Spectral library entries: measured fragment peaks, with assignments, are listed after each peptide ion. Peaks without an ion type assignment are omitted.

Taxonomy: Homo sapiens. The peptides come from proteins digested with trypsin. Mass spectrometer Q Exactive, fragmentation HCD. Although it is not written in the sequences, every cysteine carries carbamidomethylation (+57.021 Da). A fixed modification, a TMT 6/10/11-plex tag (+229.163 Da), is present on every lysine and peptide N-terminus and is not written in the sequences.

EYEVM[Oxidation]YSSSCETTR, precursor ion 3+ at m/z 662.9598
102.055 = 14% <imm. E>
112.087 = 5% <imm. R-NH3>
133.043 = 8% <imm. C(cam)>
136.076 = 71% <imm. Y>
158.092 = 8% <y1-NH3>
175.119 = 25% <y1>
230.169 = 29% <intact tag>
331.218 = 5% <a1>
359.213 = 16% <b1>
377.214 = 13% <y3>
494.283 = 6% <a2>
506.256 = 10% <y4>
522.276 = 25% <b2>
623.323 = 14% <a3>
651.319 = 100% <b3>
666.286 = 11% <y5>
722.390 = 10% <a4>
732.373 = 5% <b4-H2O>
750.387 = 60% <b4>
753.319 = 15% <y6>
833.425 = 10% <b5-CH4SO>
840.351 = 29% <y7>
897.421 = 14% <b5>
927.383 = 29% <y8>
1090.447 = 16% <y9>
Confidence in the match: 0.99